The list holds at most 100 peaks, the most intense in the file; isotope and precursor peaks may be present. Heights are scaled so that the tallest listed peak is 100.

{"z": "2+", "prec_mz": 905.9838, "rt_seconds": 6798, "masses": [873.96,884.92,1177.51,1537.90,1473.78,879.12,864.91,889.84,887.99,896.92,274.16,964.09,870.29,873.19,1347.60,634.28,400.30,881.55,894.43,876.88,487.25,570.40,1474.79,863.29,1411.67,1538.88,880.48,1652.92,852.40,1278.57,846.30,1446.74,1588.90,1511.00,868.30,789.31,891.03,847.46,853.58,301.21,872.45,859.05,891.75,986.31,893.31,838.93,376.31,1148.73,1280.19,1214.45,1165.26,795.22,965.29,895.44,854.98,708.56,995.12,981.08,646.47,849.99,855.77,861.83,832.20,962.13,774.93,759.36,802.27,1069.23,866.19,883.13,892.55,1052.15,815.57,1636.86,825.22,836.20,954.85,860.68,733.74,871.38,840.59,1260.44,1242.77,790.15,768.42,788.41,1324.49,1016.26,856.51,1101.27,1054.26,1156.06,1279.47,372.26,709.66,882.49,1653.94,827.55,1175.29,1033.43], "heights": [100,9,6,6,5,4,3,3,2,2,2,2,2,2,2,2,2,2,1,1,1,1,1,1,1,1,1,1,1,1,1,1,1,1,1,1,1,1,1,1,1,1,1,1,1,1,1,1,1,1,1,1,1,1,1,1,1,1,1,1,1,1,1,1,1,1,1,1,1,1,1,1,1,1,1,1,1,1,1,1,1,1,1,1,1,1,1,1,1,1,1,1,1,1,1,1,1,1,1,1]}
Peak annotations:
m/z 274.16: y2
m/z 1177.51: y11
m/z 1537.90: b13
m/z 896.92: parent-H2O 2+
m/z 1538.88: b13 M+1
Proposed sequence: (tmt)-AVSM(ox)PSFSILGSDVR (prob. 90%)
Chemical formula: C76[13C]4H132N19[15N]O25S
Monoisotopic mass: 1809.9498 Da
Matched intensity: 8%
Cleavages seen: 2 of 14
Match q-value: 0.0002
Taxon: Homo sapiens

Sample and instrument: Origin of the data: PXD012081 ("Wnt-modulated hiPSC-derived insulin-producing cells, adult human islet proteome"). This sample is of Homo sapiens origin. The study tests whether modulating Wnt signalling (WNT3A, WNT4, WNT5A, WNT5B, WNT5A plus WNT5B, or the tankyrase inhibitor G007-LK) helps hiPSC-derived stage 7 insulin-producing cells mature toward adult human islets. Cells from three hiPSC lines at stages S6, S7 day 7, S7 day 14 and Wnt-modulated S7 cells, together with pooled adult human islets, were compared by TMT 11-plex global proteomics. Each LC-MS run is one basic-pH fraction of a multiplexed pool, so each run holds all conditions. Cells and islets lysed, FASP digestion, TMT 11-plex labelling, offline basic pH reversed-phase fractionation into 12 fractions; nanoLC (Accucore C18, 2.5 h gradient) on Orbitrap Fusion with multi-notch SPS-MS3 quantification. Conditions of this sample: run type: fraction series; material: hiPSC-derived pancreatic endocrine cells and adult pancreatic islets (mixed in TMT pool); extract: basic pH reversed-phase peptide fraction. Peptides were produced with trypsin as the protease. Fragment spectra were generated by CID and measured on Orbitrap Fusion. Low-resolution MS/MS; allow 0.5 m/z on fragment masses.